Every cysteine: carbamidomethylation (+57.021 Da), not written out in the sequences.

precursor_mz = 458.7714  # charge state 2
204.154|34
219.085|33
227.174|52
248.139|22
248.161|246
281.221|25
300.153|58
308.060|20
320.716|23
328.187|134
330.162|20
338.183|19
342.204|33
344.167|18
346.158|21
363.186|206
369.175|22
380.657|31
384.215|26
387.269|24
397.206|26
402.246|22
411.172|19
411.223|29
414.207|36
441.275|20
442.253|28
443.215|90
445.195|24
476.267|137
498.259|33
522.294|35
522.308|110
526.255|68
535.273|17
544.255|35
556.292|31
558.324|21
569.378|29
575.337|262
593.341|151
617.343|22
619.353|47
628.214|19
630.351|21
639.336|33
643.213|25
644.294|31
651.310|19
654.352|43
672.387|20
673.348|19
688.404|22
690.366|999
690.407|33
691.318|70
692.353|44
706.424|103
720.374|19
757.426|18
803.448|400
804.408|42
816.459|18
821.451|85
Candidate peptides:
1) LLDVLDTK | secure, 99%
Formula: C41H73N9O14
Theoretical neutral mass: 915.5277 Da
Error: +0.6 ppm
Share of listed intensity explained: 59%
Backbone bonds with an ion: 6 of 7
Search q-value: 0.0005
From protein: Trigger factor (tig, B8GX17)
Matched peaks: 248.161 y2+, 363.186 y3+, 476.267 y4+, 575.337 y5+, 690.366 y6+, 803.448 y7+, 227.174 b2+, 342.204 b3+, 441.275 b4+, 346.158 y3-NH3+, 673.348 y6-NH3+, 328.187 internal LDV, 330.162 internal LDT, 443.215 internal DVLD

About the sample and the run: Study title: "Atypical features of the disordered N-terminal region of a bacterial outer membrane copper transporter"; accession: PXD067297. Sample origin: Caulobacter vibrioides NA1000. Recorded for this sample: strain: NA1000; medium: PYE. Protease used: trypsin. The instrument in this experiment was timsTOF Pro.